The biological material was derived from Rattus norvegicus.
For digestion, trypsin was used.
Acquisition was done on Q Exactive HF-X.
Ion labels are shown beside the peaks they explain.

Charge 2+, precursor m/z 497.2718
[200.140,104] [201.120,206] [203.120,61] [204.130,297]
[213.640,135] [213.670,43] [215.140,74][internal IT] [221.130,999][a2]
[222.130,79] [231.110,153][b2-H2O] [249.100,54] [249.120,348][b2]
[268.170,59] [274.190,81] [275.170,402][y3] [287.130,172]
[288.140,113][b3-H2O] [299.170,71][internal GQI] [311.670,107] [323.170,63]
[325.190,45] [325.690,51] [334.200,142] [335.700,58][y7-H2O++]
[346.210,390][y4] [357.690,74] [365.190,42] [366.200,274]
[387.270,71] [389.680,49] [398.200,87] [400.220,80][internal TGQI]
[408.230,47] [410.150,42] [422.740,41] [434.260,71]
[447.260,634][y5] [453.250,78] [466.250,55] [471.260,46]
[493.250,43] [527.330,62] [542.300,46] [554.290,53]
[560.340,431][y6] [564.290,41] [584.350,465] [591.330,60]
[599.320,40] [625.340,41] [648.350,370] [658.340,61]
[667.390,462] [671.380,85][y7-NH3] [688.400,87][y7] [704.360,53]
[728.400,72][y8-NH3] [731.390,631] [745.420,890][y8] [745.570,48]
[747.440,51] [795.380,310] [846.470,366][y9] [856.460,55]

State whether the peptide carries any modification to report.
No reportable modification.

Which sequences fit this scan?
FTGQITAAGK, probability 0.99

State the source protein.
proton-translocating NAD(P)(+) transhydrogenase (Nnt, A0A8I6A0P0), residues 270 to 279.